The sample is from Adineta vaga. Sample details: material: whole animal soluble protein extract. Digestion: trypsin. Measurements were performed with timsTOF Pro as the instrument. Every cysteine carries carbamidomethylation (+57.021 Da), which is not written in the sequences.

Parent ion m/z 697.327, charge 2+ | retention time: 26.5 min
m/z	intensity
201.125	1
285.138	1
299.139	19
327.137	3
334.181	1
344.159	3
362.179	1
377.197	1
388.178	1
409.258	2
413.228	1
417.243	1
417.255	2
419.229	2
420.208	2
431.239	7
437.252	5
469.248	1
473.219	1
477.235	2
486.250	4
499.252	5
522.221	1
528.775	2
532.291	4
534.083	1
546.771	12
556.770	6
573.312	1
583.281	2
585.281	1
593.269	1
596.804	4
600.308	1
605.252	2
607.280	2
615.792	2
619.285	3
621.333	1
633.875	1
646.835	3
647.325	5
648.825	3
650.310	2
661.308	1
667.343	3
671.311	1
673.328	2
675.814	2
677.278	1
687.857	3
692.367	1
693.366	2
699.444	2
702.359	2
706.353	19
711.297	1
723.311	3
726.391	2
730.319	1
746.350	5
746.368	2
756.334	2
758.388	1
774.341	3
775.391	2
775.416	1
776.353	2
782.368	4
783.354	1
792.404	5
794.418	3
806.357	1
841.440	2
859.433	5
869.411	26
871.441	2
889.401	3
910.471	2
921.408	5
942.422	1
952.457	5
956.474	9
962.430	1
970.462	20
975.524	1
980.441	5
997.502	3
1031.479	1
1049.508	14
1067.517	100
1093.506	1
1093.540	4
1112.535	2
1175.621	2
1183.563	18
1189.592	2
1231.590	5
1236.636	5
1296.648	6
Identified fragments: 1067.52 [y9+] | 869.41 [y7+] | 970.46 [y8+] | 706.35 [y6+] | 299.14 [a2+] | 1049.51 [y9-H2O+] | 431.24 [y3+] | 952.46 [y8-H2O+] | 532.29 [y4+] | 327.14 [b2+] | 607.28 [y10-NH3++] | 615.79 [y10++] | 413.23 [y3-H2O+]
Sequence: YYPTYSSTHFK 0.99
Calculated mass: 1392.6350 Da; Share of listed intensity explained: 48%; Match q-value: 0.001; Precursor neutral mass: 1392.639 Da